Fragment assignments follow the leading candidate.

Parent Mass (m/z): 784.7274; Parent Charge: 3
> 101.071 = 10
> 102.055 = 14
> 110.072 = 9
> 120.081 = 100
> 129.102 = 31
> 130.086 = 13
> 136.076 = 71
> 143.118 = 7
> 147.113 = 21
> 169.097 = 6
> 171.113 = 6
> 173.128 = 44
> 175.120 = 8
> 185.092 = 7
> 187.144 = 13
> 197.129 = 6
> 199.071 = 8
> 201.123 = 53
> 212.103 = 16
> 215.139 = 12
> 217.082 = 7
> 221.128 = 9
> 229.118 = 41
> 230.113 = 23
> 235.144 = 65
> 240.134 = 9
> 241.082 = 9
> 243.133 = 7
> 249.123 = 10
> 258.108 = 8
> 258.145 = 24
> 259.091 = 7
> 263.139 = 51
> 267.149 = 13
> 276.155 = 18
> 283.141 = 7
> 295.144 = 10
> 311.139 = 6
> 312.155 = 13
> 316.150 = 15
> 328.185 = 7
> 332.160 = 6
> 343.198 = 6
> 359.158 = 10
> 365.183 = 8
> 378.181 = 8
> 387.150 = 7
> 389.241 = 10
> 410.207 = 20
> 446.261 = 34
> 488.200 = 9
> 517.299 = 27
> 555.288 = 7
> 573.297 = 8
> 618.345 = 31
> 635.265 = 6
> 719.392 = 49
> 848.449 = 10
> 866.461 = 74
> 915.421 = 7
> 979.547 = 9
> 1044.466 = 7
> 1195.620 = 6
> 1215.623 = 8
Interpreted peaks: 120.081 [Imm-F] | 866.461 [y8] | 136.076 [Imm-Y] | 235.144 [a2] | 201.123 [internal LD-28] | 263.139 [b2] | 719.392 [y7] | 229.118 [internal LD] | 446.261 [y4] | 618.345 [y6] | 129.102 [y1-18] | 517.299 [y5] | 258.145 [y2-18] | 230.113 [internal TQ] | 147.113 [y1] | 410.207 [b3] | 276.155 [y2] | 212.103 [internal TQ-18] | 102.055 [Imm-E] | 130.086 [y1-17] | 267.149 [internal FF-28] | 187.144 [internal TL-28] | 215.139 [internal TL] | 101.071 [Imm-Q] | 249.123 [internal FT] | 389.241 [y3] | 295.144 [internal FF] | 359.158 [internal TQE] | 848.449 [y8-18] | 979.547 [y9] | 221.128 [internal FT-28] | 241.082 [internal EE-18] | 488.200 [internal TQEE] | 199.071 [internal DT-18] | 258.108 [internal QE] | 259.091 [internal EE] | 217.082 [internal DT] | 387.150 [internal QEE] | 143.118 [internal GL-28] | 1044.466 [b8] | 243.133 [internal EL] | 915.421 [b7] | 197.129 [internal TL-18] | 311.139 [internal YF] | 1195.620 [y11] | 343.198 [internal TAGL] | 171.113 [internal GL]
Proposed peptides:
* VYFFTQEELDTLFTTAGLEK	99%
Elemental formula: C110H162N22O35
Theoretical neutral mass: 2351.1573 Da
Precursor error: +1.3 ppm
Explained intensity: 85%
Neutral mass: 2351.160 Da
Order not shown by the fragments: V1-Y2, F4-E7, D10-T11

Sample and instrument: Source species: Homo sapiens. Conditions of this sample: strain: ZR-75-1; material: cultured breast cancer cells; health: breast carcinoma cell line; method: label-free LC-MS/MS, Q Exactive. enzyme=trypsin. Fragment ions were generated by HCD.